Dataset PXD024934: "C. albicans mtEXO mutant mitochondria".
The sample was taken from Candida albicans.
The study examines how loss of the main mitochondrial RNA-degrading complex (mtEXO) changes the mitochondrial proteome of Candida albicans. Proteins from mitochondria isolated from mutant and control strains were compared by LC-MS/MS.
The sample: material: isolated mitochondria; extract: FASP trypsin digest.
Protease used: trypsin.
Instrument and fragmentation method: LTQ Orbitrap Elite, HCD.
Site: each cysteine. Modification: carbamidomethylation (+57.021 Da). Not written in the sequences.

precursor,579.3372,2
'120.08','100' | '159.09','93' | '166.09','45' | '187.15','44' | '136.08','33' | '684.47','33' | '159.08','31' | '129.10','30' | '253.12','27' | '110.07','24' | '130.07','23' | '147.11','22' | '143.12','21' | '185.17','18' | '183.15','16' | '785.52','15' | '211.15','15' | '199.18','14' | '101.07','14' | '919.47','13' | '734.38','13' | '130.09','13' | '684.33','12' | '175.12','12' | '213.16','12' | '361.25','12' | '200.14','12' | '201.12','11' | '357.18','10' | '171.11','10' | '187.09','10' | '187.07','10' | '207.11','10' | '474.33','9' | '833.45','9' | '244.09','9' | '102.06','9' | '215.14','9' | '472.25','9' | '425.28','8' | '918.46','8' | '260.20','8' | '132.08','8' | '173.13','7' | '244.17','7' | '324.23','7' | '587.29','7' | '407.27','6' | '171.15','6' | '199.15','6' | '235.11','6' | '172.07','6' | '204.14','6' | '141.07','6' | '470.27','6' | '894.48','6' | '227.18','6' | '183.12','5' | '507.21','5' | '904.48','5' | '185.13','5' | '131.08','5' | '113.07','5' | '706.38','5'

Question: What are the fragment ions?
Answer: 147.11 y1, 260.20 y2, 361.25 y3, 474.33 y4, 684.47 y6, 785.52 y7, 187.07 b2, 684.33 b6, 129.10 y1-H2O, 130.09 y1-NH3, 159.08 a2, 324.23 int(PIL), 425.28 int(TPIL), 159.09 W immonium

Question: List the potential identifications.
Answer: DAWTPILTLK, 0.99

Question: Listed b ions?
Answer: b2 and b6.

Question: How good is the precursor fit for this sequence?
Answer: The error is +9.2 ppm relative to the theoretical m/z of 579.3319.